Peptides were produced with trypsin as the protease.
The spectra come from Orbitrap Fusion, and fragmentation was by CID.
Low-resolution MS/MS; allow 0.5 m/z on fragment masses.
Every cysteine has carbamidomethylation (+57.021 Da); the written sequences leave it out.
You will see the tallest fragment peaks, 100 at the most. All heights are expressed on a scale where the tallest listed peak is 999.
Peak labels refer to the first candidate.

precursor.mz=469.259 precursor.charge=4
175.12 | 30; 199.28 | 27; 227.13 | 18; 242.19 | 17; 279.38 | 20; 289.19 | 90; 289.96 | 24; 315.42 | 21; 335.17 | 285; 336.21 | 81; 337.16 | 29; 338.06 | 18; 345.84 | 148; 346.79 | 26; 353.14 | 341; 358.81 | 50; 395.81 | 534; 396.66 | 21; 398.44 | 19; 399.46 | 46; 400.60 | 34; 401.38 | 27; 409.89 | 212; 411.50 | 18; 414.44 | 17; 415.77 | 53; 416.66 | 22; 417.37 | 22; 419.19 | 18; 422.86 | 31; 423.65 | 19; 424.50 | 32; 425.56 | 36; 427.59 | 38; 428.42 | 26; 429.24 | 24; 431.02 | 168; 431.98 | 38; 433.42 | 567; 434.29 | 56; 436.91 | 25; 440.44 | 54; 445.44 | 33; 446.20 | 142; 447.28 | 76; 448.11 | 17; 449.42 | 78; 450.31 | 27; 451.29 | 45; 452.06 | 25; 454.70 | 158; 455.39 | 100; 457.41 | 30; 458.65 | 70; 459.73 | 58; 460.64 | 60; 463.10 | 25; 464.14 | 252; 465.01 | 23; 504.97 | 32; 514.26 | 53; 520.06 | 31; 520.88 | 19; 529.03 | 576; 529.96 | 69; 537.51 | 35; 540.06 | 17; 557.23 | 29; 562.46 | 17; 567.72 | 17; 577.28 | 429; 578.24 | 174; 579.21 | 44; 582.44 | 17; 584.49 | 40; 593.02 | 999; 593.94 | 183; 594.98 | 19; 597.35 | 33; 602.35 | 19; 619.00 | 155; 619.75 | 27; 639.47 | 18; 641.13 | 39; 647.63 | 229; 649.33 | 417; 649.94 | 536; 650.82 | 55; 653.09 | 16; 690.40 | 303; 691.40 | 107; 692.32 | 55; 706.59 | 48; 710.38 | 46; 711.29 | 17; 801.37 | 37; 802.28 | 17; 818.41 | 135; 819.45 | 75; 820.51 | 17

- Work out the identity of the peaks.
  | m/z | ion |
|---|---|
| 175.12 | y1 |
| 335.17 | y2 |
| 464.14 | y3 |
| 577.28 | y4 |
| 289.19 | y4^2 |
| 690.40 | y5 |
| 345.84 | y5^2 |
| 818.41 | y6 |
| 409.89 | y6^2 |
| 529.03 | b10^2 |
| 353.14 | b10^3 |
| 593.02 | b11^2 |
| 395.81 | b11^3 |
| 649.33 | b12^2 |
| 433.42 | b12^3 |
| 446.20 | y3-H2O |
| 465.01 | y3 iso1 |
| 578.24 | y4 iso1 |
| 691.40 | y5 iso1 |
| 819.45 | y6 iso1 |

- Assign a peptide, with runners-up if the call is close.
  RKGSTGENLLQLLECR 0.99

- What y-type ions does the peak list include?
  y1, y2, y3, y4, y5 and y6.

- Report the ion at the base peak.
  m/z 593.02: b11^2, the first 11 residues (RKGSTGENLLQ), charge 2+.

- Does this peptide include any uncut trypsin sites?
  missed=2; after R1 and K2.

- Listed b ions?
  b10, b11 and b12.